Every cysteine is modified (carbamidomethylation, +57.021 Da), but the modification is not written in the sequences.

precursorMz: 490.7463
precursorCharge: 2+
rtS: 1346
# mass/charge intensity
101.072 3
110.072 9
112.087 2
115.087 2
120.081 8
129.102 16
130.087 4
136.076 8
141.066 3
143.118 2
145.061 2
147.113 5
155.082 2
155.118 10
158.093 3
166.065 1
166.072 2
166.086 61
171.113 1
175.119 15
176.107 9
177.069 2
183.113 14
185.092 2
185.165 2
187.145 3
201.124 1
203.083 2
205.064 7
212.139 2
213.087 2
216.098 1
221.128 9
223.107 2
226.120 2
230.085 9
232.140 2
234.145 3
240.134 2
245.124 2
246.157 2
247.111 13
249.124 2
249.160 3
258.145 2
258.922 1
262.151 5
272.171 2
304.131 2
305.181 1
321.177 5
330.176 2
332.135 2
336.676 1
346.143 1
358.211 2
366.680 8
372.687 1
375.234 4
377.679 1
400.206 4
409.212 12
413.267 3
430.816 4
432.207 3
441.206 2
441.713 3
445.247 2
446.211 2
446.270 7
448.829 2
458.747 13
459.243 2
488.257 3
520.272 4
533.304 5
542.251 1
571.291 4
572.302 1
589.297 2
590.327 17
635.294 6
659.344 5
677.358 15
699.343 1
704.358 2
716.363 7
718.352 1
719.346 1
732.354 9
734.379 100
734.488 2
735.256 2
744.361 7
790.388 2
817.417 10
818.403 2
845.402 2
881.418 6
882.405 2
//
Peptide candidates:
1) VM[Oxidation]GSGSALSR (almost certain, 99%)
PTMs: oxidation on M2; Theoretical neutral mass: 979.4757 Da; Precursor mass error: +2.4 ppm; Source protein: Sedoheptulokinase (SHPK, Q9UHJ6); Residues: 427-436; Taxon: Homo sapiens; Observed mass: 979.478 Da
Assignments:
m/z 175.12: y1
m/z 262.15: y2
m/z 375.23: y3
m/z 446.27: y4
m/z 533.30: y5
m/z 590.33: y6
m/z 677.36: y7
m/z 734.38: y8
m/z 881.42: y9
m/z 441.21: y9++
m/z 247.11: b2
m/z 304.13: b3
m/z 719.35: b8
m/z 158.09: y1-NH3
m/z 245.12: y2-NH3
m/z 358.21: y3-NH3
m/z 659.34: y7-H2O
m/z 330.18: y7-H2O++
m/z 716.36: y8-H2O
m/z 817.42: y9-CH4SO
m/z 409.21: y9-CH4SO++
m/z 432.21: y9-H2O++
m/z 183.11: b2-CH4SO
m/z 240.13: b3-CH4SO
m/z 458.75: precursor-CH4SO++
m/z 216.10: int GSA
m/z 112.09: R-NH3 immonium

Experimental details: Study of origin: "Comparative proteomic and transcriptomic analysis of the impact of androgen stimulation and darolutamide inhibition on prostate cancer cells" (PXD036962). The sample under study is from Homo sapiens. Proteins were cut into peptides with trypsin. Instrument: Q Exactive Plus, HCD.